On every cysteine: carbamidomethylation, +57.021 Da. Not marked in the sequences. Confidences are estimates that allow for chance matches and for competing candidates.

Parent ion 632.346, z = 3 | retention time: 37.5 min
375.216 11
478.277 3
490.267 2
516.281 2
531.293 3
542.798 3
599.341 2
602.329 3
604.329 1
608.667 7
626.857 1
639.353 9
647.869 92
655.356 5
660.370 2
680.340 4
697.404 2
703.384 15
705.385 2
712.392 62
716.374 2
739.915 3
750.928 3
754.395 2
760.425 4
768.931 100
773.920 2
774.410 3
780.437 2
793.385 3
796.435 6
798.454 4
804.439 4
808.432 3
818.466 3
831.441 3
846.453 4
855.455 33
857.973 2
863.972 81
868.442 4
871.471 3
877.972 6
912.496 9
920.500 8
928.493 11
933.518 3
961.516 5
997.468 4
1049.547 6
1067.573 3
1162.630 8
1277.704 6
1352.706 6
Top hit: APW(kyn)LEPLRGPNGLDLSR
Certainty: 90%
PTMs: oxidation to kynurenine on W3
Theoretical neutral mass: 1894.0061 Da
Protein match: Photosystem II CP43 reaction center protein (psbC, P56778)
Residues: 363-379
Species: Arabidopsis thaliana
Measured neutral mass: 1894.016 Da
Assigned peaks: 490.267 (y_4) | 660.370 (y_6) | 774.410 (y_7) | 871.471 (y_8) | 928.493 (y_9) | 542.798 (y_10^2) | 599.341 (y_11^2) | 647.869 (y_12^2) | 712.392 (y_13^2) | 768.931 (y_14^2) | 863.972 (y_15^2) | 912.496 (y_16^2) | 608.667 (y_16^3) | 703.384 (b_13^2) | 1067.573 (y_10-NH3) | 1277.704 (y_12-NH3) | 639.353 (y_12-NH3^2) | 760.425 (y_14-NH3^2) | 855.455 (y_15-NH3^2) | 680.340 (b_6-H2O) | 808.432 (b_15-H2O^2)

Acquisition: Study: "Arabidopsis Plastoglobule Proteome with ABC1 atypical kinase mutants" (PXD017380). Taxon: Arabidopsis thaliana. Recorded for this sample: strain: Col-0; time: 2.5 weeks growth; medium: soil, 16 hour photoperiod. Protease: trypsin. Acquired on Q Exactive.